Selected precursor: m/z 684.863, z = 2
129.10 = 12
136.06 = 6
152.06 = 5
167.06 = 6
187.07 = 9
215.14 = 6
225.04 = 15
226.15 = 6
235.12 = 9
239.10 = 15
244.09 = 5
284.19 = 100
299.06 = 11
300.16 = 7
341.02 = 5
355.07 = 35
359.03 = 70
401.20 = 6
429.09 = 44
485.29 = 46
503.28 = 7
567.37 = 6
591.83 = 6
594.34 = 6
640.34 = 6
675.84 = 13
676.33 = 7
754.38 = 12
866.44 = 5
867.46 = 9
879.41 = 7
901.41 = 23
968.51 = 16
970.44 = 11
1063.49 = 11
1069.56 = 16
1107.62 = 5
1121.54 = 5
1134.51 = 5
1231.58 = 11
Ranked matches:
#1 GEITTLNHKLQD | 99%
Modified residues: none
Share of listed intensity explained: 18%
Bond coverage: 8 of 11
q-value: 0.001
From protein: Bone marrow stromal antigen 2 (BST2, Q10589)
Protein positions: 118-129
Protein's organism: Homo sapiens
Neutral mass: 1367.711 Da
Order taken from the database: G1-E2, K9-L10, Q11-D12
What each peak is:
ion	m/z
y4	503.28
y5	640.34
y6	754.38
y7	867.46
y8	968.51
y9	1069.56
y10^2+	591.83
b2	187.07
b3	300.16
b4	401.20
b8	866.44
b10	1107.62
y2-18	244.09

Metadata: This one is from Homo sapiens. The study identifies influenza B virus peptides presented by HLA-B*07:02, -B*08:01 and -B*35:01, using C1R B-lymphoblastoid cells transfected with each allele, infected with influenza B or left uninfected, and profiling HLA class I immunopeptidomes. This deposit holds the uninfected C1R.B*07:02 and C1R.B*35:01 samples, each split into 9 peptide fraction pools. Sample details: strain: C1R.B*35:01; material: B-lymphoblastoid cells; genotype: transfected with HLA-B*35:01; treatment: uninfected; extract: HLA class I peptides immunopurified with W6/32 antibody; fraction: pool 3. Enzyme field: none; sample not digested. Which instrument? Q Exactive.